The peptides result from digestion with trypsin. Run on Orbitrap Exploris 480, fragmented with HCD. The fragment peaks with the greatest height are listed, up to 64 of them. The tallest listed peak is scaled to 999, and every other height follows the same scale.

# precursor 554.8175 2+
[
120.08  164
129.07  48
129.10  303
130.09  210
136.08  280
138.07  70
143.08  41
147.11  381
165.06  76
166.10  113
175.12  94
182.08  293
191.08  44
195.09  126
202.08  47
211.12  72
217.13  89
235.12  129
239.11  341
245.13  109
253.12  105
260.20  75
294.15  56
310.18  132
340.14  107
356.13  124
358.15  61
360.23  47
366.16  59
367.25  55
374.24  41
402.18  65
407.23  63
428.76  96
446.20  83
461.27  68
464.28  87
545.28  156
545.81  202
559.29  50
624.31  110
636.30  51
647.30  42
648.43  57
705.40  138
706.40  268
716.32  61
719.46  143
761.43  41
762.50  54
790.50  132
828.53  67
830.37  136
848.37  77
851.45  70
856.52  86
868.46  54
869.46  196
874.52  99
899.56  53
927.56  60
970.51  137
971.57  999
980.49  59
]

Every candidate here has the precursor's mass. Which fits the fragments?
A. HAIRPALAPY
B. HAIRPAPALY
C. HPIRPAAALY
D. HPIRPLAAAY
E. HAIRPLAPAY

HPIRPLAAAY (D).

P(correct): 99%
Annotated peaks: 971.57 [y9] | 182.08 [y1] | 136.08 [imm Y] | 545.81 [p-H2O++] | 235.12 [b2] | 253.12 [y2] | 874.52 [y8] | 428.76 [b8++] | 464.28 [b9++] | 856.52 [b8] | 828.53 [a8] | 927.56 [b9] | 367.25 [int PIR] | 899.56 [a9] | 761.43 [y7]
Probable co-eluting peptide: HTYPFSNIK (2+, m/z 553.79): 147.11 [y1] | 239.11 [b2] | 260.20 [y2] | 374.24 [y3] | 402.18 [b3] | 461.27 [y4] | 705.40 [y6] | 868.46 [y7]